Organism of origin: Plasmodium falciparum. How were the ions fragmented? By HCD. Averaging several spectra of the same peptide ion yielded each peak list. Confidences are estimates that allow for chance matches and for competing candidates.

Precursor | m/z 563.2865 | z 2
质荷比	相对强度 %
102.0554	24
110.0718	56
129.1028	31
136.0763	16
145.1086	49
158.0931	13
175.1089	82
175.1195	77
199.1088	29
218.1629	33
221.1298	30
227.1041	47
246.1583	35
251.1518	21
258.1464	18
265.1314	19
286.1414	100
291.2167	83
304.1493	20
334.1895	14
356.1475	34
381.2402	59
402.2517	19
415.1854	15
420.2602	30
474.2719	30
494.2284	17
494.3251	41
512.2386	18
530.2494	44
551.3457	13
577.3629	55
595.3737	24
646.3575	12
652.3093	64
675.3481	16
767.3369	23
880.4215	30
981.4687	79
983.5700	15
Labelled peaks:
175.1195 y1
652.3093 y5
767.3369 y6
880.4215 y7
246.1583 b1
474.2719 b3
675.3481 b5
158.0931 y1-NH3
218.1629 a1
102.0554 Imm-E
145.1086 whole tag
Candidates, best first:
1. (itraq4)-TIDSNFER (firm)
Mods: an iTRAQ 4-plex tag on the N-terminus
Monoisotopic mass: 1124.5584 Da
Matched intensity: 27%
Cleavages seen: 5 of 7